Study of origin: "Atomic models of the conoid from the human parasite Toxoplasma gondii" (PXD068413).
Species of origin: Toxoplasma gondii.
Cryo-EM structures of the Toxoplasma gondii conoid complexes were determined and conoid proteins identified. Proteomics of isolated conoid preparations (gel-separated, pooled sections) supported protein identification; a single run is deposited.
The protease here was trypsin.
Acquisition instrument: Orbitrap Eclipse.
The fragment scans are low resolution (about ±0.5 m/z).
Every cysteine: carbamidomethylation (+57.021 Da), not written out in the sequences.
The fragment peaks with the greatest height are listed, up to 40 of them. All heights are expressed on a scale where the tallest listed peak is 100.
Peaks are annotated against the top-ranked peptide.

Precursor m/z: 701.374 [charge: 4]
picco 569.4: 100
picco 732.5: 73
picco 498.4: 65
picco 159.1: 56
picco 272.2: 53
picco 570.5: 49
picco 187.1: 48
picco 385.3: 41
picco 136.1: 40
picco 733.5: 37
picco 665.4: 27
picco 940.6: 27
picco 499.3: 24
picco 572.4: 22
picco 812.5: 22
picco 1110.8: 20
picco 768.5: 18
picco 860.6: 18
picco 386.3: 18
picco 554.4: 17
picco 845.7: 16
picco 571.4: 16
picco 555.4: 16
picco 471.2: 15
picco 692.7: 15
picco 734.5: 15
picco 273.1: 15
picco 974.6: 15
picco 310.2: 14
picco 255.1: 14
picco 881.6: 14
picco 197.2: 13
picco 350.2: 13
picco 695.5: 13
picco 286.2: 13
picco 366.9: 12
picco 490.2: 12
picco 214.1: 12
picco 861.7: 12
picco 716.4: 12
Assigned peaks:
| m/z | ion |
|---|---|
| 136.1 | Y immonium |
| 159.1 | a2 |
| 187.1 | b2 |
| 255.1 | y2-NH3 |
| 272.2 | y2 |
| 286.2 | b3 |
| 366.9 | y6++ |
| 385.3 | y3 |
| 498.4 | y4 |
| 499.3 | y4 13C |
| 554.4 | b6-H2O |
| 569.4 | y5 |
| 570.5 | y5 13C |
| 572.4 | b6 |
| 732.5 | y6 |
| 733.5 | y6 13C |
| 768.5 | b8 |
| 845.7 | y14-H2O++ |
| 860.6 | y7 |
| 861.7 | y7 13C |
| 881.6 | b9 |
| 974.6 | y8 |
Shortlist:
1. SVVNATPVILTQM(ox)LDETNQYALLPR (near certain, 99%)
Mods: oxidation on M13
Formula: C123H204N32O40S
Monoisotopic mass: 2801.4633 Da
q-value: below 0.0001
From protein: Cytochrome p450 superfamily protein (TGME49_315770, S8EQL7)
Organism: Toxoplasma gondii